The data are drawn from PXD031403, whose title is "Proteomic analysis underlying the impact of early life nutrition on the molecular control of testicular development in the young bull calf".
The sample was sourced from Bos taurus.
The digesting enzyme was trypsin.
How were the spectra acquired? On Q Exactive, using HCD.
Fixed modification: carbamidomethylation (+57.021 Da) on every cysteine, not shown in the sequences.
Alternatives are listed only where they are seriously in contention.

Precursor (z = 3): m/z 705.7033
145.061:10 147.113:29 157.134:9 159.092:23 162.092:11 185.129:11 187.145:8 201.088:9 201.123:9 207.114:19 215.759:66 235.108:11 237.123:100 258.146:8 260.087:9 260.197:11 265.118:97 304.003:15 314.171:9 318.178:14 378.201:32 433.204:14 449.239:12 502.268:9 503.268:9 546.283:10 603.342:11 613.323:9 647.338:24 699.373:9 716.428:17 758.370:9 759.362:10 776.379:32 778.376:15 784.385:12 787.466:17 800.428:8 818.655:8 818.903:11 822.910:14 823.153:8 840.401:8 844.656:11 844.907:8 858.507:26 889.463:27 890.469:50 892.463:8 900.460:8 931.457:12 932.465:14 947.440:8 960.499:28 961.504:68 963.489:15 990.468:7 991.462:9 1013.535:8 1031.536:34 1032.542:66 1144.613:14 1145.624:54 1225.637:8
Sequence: EALVAQGDSGDTLAAIQSLQK
Reliability: 90%
Modifications: none
Bonds covered: 8 of 20
Observed mass: 2114.088 Da
Fragment matches:
| m/z | ion |
|---|---|
| 147.113 | y1 |
| 201.088 | b2 |
| 258.146 | y2-NH3 |
| 314.171 | b3 |
| 603.342 | y5 |
| 716.428 | y6 |
| 784.385 | b8 |
| 787.466 | y7 |
| 858.507 | y8 |
| 892.463 | y18-H2O^2+ |